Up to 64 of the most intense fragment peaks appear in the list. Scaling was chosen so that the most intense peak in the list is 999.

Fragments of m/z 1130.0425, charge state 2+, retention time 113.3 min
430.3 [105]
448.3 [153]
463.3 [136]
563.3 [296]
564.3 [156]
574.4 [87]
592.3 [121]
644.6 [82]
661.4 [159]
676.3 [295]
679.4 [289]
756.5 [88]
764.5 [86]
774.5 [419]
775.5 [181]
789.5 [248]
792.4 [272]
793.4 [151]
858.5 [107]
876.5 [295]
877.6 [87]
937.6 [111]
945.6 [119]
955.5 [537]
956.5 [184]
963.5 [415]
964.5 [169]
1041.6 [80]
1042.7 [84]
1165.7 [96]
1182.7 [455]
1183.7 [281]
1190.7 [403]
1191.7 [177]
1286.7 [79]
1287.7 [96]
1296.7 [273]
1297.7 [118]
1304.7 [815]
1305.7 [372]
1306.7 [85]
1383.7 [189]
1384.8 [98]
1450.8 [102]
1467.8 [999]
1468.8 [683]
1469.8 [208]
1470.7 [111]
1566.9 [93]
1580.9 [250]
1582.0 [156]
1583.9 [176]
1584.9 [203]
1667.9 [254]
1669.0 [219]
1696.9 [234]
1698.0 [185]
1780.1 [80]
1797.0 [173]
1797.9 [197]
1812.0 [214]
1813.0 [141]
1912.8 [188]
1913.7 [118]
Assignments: y4 at 448.3, y5 at 563.3, y6 at 676.3, y7 at 789.5, y8 at 876.5, y9 at 963.5, y11 at 1190.7, y12 at 1304.7, y13 at 1467.8, y14 at 1580.9, y15 at 1667.9, y16 at 1797.0, b4 at 463.3, b5 at 592.3, b6 at 679.4, b7 at 792.4, b8 at 955.5, b10 at 1182.7, b11 at 1296.7, b12 at 1383.7, b14 at 1583.9, b15 at 1696.9, b16 at 1812.0, y4-H2O at 430.3, y8-H2O at 858.5, y9-H2O at 945.6, y12-H2O at 1286.7, y12-NH3 at 1287.7, y13-NH3 at 1450.8, y16-NH3 at 1780.1, b5-H2O at 574.4, b6-H2O at 661.4, b7-H2O at 774.5, b8-H2O at 937.6, b10-NH3 at 1165.7, b14-NH3 at 1566.9, a7 at 764.5, a9 at 1041.6, b7-H2O+i at 775.5, b7+i at 793.4, y8+i at 877.6, b8+i at 956.5, y9+i at 964.5, b10+i at 1183.7, y11+i at 1191.7, b11+i at 1297.7, y12+i at 1305.7, b12+i at 1384.8, y13+i at 1468.8, y14+i at 1582.0, b14+i at 1584.9, y15+i at 1669.0, b15+i at 1698.0, y16+i at 1797.9, b16+i at 1813.0
Matches:
- PLHDESIYNLNSSLLDEDGK, probability 0.95
Chemical formula: C97H151N25O37
Monoisotopic mass: 2258.0703 Da
Intensity explained: 92%
Bond coverage: 13 of 19
Protein: Signale peptide (B9G79_06280, A0A1Z3N714)
Residues: 40-59
Organism: Bdellovibrio bacteriovorus
Observed mass: 2258.070 Da
Stretches of unproven order: P1-D4, E17-K20

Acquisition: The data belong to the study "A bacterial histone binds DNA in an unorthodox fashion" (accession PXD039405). Conditions of this sample: organism: Bdellovibrio bacteriovorus; material: cells; extract: sucrose gradient top fraction (soluble cytosolic proteins); method: LTQ Orbitrap Velos, CID, 120 min stepped gradient. Digestion of the proteins employed trypsin. Ion dissociation was performed by CID. Fragment m/z values are accurate only to about 0.5.